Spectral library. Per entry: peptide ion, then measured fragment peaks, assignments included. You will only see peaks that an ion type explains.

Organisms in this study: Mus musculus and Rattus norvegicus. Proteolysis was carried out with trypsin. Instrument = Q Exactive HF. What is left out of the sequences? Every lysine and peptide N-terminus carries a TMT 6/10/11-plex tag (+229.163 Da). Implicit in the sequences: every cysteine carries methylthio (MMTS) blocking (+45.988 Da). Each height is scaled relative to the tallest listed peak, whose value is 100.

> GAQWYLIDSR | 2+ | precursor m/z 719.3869
112.086 [8] [Imm-R-NH3]
136.075 [18] [Imm-Y]
158.091 [16] [y1-NH3]
159.091 [11] [Imm-W]
175.118 [26] [y1]
230.169 [63] [cleaved tag]
245.123 [11] [y2-NH3]
259.194 [6] [a1]
262.149 [100] [y2]
287.190 [9] [b1]
330.232 [9] [a2]
358.226 [18] [b2]
486.285 [34] [b3]
672.362 [20] [b4]
835.425 [15] [b5]
948.510 [17] [b6]
1061.584 [4] [b7]
1176.619 [47] [b8]
P(correct): 0.99

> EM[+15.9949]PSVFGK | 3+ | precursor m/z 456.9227
120.080 [88] [Imm-F]
230.169 [67] [cleaved tag]
290.683 [5] [y3(2+)]
331.216 [34] [a1]
359.210 [95] [b1]
376.273 [30] [y1]
433.294 [100] [y2]
442.247 [29] [b2-CH4SO]
506.245 [73] [b2]
580.362 [76] [y3]
626.332 [11] [b4-CH4SO]
672.318 [15] [b4-H2O]
679.432 [21] [y4]
690.331 [10] [b4]
761.402 [8] [a5]
789.396 [11] [b5]
P(correct): 0.99

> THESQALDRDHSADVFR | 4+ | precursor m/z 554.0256
110.071 [65] [Imm-H]
120.080 [23] [Imm-F]
158.091 [13] [y1-NH3]
175.118 [35] [y1]
230.169 [100] [cleaved tag]
234.641 [20] [b2(2+)]
299.162 [24] [b3(2+)]
303.220 [19] [a1]
305.159 [12] [y2-NH3]
331.216 [41] [b1]
333.671 [12] [b4-H2O(2+)]
342.677 [18] [b4(2+)]
397.701 [11] [b5-H2O(2+)]
421.253 [28] [y3]
440.280 [18] [a2]
468.274 [51] [b2]
549.774 [14] [parent-NH3(4+)]
550.021 [15] [parent-NH3(4+)+i]
551.769 [12] [y9(2+)]
597.315 [11] [b3]
607.317 [12] [y5]
665.825 [16] [y11(2+)]
666.328 [22] [y11(2+)+i]
694.348 [11] [y6]
701.343 [35] [y12(2+)]
756.863 [12] [y13-NH3(2+)]
808.887 [24] [y14(2+)]
831.408 [14] [y7]
P(correct): 0.99

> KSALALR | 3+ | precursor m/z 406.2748
112.086 [12] [Imm-R-NH3]
158.091 [28] [y1-NH3]
175.118 [85] [y1]
230.169 [78] [cleaved tag]
271.175 [13] [y2-NH3]
272.159 [6] [SAL internal]
294.216 [5] [b1(2+)]
337.732 [18] [b2(2+)]
342.211 [5] [y3-NH3]
373.250 [32] [b3(2+)]
429.792 [52] [b4(2+)]
465.310 [100] [b5(2+)]
521.857 [9] [b6(2+)]
630.390 [14] [y6]
P(correct): 0.98